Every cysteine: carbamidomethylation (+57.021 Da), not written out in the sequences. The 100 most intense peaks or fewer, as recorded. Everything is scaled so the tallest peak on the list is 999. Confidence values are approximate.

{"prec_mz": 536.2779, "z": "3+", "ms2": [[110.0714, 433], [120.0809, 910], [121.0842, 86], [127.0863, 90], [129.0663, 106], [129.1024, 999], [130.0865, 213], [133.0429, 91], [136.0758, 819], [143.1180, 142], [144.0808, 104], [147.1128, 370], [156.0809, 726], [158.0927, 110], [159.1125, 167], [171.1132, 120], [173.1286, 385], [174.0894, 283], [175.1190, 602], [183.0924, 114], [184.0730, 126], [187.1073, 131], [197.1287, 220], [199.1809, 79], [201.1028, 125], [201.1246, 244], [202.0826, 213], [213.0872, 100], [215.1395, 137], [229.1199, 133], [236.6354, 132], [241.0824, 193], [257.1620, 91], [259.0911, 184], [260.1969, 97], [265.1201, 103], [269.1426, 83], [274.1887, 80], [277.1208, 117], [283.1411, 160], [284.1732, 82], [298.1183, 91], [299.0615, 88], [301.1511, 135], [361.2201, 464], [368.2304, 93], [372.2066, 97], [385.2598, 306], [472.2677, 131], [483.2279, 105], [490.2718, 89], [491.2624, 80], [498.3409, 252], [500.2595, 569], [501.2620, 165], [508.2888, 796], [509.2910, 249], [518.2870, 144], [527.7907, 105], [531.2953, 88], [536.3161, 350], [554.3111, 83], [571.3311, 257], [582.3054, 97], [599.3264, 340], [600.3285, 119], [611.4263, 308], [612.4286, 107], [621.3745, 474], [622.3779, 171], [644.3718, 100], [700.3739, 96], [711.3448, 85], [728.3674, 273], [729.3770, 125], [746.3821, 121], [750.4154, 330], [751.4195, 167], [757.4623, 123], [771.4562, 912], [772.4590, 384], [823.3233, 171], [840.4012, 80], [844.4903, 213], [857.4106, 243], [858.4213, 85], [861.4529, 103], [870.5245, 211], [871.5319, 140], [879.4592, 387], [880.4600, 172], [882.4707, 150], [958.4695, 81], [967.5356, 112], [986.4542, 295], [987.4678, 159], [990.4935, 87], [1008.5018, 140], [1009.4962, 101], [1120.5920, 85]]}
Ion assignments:
y_1 +R	175.1190
y_2 +V	274.1887
y_3 +S	361.2201
y_4 +F	508.2888
y_5 +L	621.3745
y_6 +E	750.4154
y_7 +E	879.4592
y_8 +E	1008.5018
b_4	500.2595
b_5 +V	599.3264
b_6 +E	728.3674
b_7 +E	857.4106
b_8 +E	986.4542
y_1-NH3	158.0927
y_2-NH3	257.1620
y_4-NH3	491.2624
y_7-H2O	861.4529
y_8-H2O	990.4935
b_4-NH3	483.2279
b_5-NH3	582.3054
b_6-NH3	711.3448
a_5	571.3311
a_6	700.3739
F immonium	120.0809
F immonium M+1	121.0842
b_4 M+1	501.2620
y_4 M+1	509.2910
b_5 M+1	600.3285
y_5 M+1	622.3779
b_6 M+1	729.3770
y_6 M+1	751.4195
b_7 M+1	858.4213
y_7 M+1	880.4600
y_8 M+1	1009.4962
Peptide: QRSQVEEELFSVR (confidence 0.99)
Modifications: none; Molecular formula: C68H111N21O24; Monoisotopic mass: 1605.8111 Da; Precursor error: +0.5 ppm; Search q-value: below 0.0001; Protein match: Plectin (PLEC, Q15149); Protein positions: 2359-2371; Protein's organism: Homo sapiens; Observed mass: 1605.812 Da; Order not shown by the fragments: Q1-Q4

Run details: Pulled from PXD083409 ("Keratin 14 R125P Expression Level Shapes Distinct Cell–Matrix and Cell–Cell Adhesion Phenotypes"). Organism: Homo sapiens. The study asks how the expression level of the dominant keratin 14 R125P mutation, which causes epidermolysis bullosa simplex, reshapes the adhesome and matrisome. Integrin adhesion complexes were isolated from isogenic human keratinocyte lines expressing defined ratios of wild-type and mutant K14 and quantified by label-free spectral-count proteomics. Sample details: material: integrin adhesion complexes from keratinocytes; time: 72 h culture; extract: DTBP-crosslinked integrin adhesion complex isolation, in-gel trypsin digestion. Digest: trypsin. The mass spectrometer used for acquisition was Q Exactive HF.